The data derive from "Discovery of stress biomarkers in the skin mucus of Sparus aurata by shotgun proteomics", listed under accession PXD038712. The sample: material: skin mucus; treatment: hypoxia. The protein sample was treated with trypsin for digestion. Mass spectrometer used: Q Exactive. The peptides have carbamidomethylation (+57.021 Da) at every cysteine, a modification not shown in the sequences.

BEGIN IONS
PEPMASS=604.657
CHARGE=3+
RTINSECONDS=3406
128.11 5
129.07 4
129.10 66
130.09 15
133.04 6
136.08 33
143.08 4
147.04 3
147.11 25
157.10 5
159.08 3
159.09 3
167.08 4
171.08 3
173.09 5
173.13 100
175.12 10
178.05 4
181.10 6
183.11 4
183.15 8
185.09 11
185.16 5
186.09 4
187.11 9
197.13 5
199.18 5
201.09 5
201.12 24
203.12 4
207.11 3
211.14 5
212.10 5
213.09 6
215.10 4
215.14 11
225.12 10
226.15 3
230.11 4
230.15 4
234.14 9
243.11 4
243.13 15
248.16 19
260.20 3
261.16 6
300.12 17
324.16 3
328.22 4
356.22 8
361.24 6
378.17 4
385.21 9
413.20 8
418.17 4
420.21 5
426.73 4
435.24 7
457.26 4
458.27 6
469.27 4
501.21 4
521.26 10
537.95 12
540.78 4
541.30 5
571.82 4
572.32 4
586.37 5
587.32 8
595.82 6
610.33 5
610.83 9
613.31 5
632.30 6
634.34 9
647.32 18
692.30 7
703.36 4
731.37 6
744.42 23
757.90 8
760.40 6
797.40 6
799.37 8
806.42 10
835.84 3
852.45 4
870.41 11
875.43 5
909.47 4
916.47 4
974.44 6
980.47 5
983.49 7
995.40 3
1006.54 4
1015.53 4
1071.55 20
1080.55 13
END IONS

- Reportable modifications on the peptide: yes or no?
  No, nothing to report.

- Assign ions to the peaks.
  129.10	y1-H2O
130.09	y1-NH3
133.04	C(cam) immonium
147.11	y1
173.13	a2
183.11	b2-H2O
201.12	b2
300.12	int. PSD
324.16	y5++
385.21	b4
413.20	int. IPSD
435.24	y3
469.27	b9++
501.21	int. PDCK
537.95	y14+++
647.32	y5
757.90	y13++
760.40	y6
806.42	y14++
875.43	y7
1071.55	y9

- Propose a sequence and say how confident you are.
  {"SIPSDIKPVDLPDCKK": 0.99}